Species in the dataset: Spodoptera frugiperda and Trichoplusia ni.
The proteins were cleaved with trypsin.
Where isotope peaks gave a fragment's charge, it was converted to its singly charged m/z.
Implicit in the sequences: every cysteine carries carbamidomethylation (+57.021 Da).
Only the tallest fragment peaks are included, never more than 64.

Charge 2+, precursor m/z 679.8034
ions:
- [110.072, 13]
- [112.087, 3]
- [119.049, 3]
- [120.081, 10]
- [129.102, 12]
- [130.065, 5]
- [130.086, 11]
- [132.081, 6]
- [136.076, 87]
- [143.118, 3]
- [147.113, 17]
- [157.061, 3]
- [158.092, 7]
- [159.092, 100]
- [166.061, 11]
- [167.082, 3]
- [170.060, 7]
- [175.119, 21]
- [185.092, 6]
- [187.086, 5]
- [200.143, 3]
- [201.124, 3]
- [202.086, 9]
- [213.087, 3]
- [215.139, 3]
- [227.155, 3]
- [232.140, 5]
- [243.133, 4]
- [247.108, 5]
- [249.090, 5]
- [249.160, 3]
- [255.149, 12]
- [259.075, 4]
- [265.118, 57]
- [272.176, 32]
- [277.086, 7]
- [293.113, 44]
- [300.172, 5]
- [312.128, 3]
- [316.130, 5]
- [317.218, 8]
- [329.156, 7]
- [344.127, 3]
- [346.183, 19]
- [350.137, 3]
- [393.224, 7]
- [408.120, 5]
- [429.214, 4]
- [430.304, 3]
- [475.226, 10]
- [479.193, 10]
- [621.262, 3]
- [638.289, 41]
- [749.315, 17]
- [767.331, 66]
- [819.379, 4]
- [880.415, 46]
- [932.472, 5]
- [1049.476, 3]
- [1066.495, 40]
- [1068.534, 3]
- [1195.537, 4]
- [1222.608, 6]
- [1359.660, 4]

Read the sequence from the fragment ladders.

The neutral mass is 1357.592 Da for the 2+ precursor at m/z 679.8034.

Beginning at water plus a proton (19.018), read the y ions from the C-terminus:
y1 175.119: +156.101 = R
y2 232.140: +57.021 = G
y3 346.183: +114.043 = N
y4 475.226: +129.043 = E
y5 638.289: +163.063 = Y
y6 767.331: +129.042 = E
y7 880.415: +113.084 = L/I
y8 1066.495: +186.080 = W
y9 1195.537: +129.042 = E
What remains between the final y ion and the whole peptide (MH+)? 163.06 = Y

b-ion series, N-terminus onward, starting at 1.007 (a proton):
b2 293.113: +292.106 = perhaps E + Y (order unknown)
b3 479.193: +186.080 = W

Answer: the peptide is YEWIEYENGR, with calculated mass 1357.594 Da. Caveat: nothing in these steps tells L from I.

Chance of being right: 0.99
Assigned peaks: {"y1": 175.119, "y2": 232.140, "y3": 346.183, "y4": 475.226, "y5": 638.289, "y6": 767.331, "y7": 880.415, "y8": 1066.495, "y9": 1195.537, "b2": 293.113, "b3": 479.193, "y1-NH3": 158.092, "y3-NH3": 329.156, "y5-NH3": 621.262, "y6-H2O": 749.315, "y8-NH3": 1049.476, "a2": 265.118, "IE-CO internal": 215.139, "IE internal": 243.133, "WI-CO internal": 272.176, "WI internal": 300.172, "EW internal": 316.130, "EWI internal": 429.214, "imm(R-NH3)": 112.087, "imm(Y)": 136.076, "imm(W)": 159.092}